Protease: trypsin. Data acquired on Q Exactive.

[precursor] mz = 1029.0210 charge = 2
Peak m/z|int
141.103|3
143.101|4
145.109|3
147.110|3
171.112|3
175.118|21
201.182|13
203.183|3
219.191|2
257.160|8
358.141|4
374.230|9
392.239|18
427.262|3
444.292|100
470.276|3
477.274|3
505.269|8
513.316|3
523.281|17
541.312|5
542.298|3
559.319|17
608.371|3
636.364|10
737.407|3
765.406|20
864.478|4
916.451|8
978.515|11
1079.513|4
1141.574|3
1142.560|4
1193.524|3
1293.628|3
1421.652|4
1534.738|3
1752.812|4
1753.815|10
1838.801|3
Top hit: [+304.2054]-SMLEVNYPMEN[+0.9840]GIVR
Confidence: 99%
Theoretical neutral mass: 2056.0276 Da
Precursor error: -0.1 ppm
Bond coverage: 10 of 14
Precursor neutral mass: 2056.027 Da
Peak annotations: 171.112 int. GI; 175.118 y_1; 257.160 y_2-NH3; 358.141 int. PME; 392.239 b_1; 427.262 y_4-NH3; 444.292 y_4; 505.269 b_2-H2O; 523.281 b_2; 542.298 y_5-NH3; 559.319 y_5; 608.371 a_3; 636.364 b_3; 737.407 a_4; 765.406 b_4; 864.478 b_5; 916.451 y_8; 978.515 b_6; 1079.513 y_9; 1141.574 b_7; 1421.652 y_12; 1534.738 y_13